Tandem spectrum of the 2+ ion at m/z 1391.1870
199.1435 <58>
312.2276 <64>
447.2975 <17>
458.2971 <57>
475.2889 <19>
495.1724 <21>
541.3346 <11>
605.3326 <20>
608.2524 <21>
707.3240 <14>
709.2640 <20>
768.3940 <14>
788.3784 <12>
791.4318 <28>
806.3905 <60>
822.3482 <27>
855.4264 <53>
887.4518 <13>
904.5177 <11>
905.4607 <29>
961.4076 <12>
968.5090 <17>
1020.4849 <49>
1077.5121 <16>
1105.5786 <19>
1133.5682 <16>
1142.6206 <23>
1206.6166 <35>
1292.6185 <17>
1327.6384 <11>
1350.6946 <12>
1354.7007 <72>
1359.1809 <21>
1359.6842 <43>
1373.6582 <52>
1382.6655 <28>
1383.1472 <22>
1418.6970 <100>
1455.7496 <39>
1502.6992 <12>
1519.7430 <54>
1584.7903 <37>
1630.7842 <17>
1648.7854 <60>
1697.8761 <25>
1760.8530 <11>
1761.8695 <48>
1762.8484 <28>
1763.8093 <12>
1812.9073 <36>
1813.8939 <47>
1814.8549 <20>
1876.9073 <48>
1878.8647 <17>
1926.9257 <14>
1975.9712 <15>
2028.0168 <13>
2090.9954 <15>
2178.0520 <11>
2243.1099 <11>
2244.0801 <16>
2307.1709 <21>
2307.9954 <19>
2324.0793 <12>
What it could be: {"VVLYSEDVDIETPDTHISYM(ox)PTIK": "99%"}
Elemental formula: C124H193N27O43S | Precursor error: +4.6 ppm | Explained intensity: 74% | Backbone bonds with an ion: 17 of 23 | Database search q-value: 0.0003 | Precursor neutral mass: 2780.359 Da | Residues whose order the peaks leave open: S5-E6, P13-D14, P21-K24
Matched peaks:
1418.6970: y12
1354.7007: y12-CH4SO
312.2276: b3
1648.7854: y14
806.3905: b7
199.1435: b2
458.2971: y4
1519.7430: y13
855.4264: y7
1020.4849: b9
1761.8695: y15
1876.9073: y16
1359.6842: prec-CH4SO++ isotope
1455.7496: y13-CH4SO
1584.7903: y14-CH4SO
1812.9073: y16-CH4SO
1206.6166: y10
905.4607: b8
1382.6655: prec-NH3++
791.4318: y7-CH4SO
1697.8761: y15-CH4SO
1142.6206: y10-CH4SO
1359.1809: prec-CH4SO++
495.1724: YSED internal
605.3326: y5
475.2889: b4
1105.5786: y9
968.5090: y8
447.2975: a4
1630.7842: y14-H2O
1133.5682: b10
2090.9954: y18
1975.9712: y17
768.3940: y6
1926.9257: b17
887.4518: b8-H2O
2324.0793: b20
788.3784: b7-H2O
904.5177: y8-CH4SO
541.3346: y5-CH4SO

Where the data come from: The protein sample was treated with trypsin for digestion. Mass spectrometer Orbitrap Fusion, fragmentation HCD.